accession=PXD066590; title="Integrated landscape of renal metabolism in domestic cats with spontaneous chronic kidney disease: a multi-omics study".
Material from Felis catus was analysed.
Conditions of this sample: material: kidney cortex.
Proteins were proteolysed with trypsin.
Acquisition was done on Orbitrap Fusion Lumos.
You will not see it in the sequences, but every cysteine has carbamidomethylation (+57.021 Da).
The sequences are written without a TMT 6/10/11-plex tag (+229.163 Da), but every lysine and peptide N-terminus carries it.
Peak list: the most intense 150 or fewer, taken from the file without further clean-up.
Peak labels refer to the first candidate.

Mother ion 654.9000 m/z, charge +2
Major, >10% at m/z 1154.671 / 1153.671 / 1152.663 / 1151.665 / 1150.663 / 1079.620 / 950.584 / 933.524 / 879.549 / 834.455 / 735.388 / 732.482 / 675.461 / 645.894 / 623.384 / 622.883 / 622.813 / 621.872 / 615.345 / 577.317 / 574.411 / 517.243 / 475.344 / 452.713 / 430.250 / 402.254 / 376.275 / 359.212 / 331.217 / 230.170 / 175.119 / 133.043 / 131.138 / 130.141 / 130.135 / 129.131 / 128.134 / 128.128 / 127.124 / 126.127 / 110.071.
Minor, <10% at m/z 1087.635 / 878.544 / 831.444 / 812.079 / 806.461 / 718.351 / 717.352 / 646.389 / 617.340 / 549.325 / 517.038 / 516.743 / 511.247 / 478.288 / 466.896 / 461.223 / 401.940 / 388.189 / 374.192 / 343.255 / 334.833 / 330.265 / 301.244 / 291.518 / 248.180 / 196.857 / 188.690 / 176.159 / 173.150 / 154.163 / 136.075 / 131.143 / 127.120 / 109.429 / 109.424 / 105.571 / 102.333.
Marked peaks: y1 +K = 376.275, y2 +V = 475.344, y3 +V = 574.411, y4 +T = 675.461, y5 +G = 732.482, y6 +F = 879.549, y7 +A = 950.584, b1 +E = 359.212, b2 +A = 430.250, b3 +F = 577.317, b5 +GT = 735.388, b6 +V = 834.455, b7 +V = 933.524, a1 = 331.217, a2 = 402.254, a3 = 549.325, a6 = 806.461, precursor-H2O²⁺ = 645.894, intact tag = 230.170, reporter = 126.127, reporter = 127.120, reporter = 127.124, reporter = 128.128, reporter = 128.134, reporter = 129.131, reporter = 130.135, reporter = 130.141, reporter = 131.138, reporter = 131.143
Plausible peptides:
- EAFGTVVK (secure, 99%)
Molecular formula: C55[13C]8H103N11[15N]2O16 | Precursor mass error: -0.0 ppm | Explained intensity: 58% | Cleavages seen: 7 of 7 | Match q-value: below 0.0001 | From protein: glucuronosyltransferase (UGT3A2, A0ABI7Y1P7) | Protein's organism: Felis catus | Precursor neutral mass: 1307.785 Da